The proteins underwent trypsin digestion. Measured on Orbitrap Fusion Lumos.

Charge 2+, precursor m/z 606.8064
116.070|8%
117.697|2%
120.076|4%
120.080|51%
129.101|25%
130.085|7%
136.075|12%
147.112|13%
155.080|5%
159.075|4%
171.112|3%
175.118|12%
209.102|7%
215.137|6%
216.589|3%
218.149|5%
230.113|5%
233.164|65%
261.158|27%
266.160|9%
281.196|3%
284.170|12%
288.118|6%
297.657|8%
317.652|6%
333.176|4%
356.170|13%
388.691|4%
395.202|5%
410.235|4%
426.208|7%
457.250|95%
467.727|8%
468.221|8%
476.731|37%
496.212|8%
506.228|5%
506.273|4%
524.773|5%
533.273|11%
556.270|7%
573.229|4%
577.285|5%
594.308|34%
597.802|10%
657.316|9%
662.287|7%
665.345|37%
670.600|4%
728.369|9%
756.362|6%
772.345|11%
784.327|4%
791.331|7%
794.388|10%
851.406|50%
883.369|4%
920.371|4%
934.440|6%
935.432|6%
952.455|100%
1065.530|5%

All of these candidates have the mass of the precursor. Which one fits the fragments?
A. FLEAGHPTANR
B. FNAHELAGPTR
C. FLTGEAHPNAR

Candidate C: FLTGEAHPNAR. Matched b and y ion counts: 6 for A, 3 for B and 15 for C.

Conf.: high
Fragment matches: immonium F (120.080); TG internal (159.075); y1 (175.118); AH internal (209.102); LT internal (215.137); a2 (233.164); b2 (261.158); TGE internal (288.118); y5 2+ (297.657); y6 2+ (333.176); y7-H2O 2+ (388.691); y8 2+ (426.208); y4 (457.250); y9-H2O 2+ (467.727); y9-NH3 2+ (468.221); y9 2+ (476.731); y10 2+ (533.273); y5-NH3 (577.285); y5 (594.308); prec-H2O 2+ (597.802); y6 (665.345); a7 (728.369); b7 (756.362); y7 (794.388); y8 (851.406); y9-H2O (934.440); y9-NH3 (935.432); y9 (952.455); y10 (1065.530)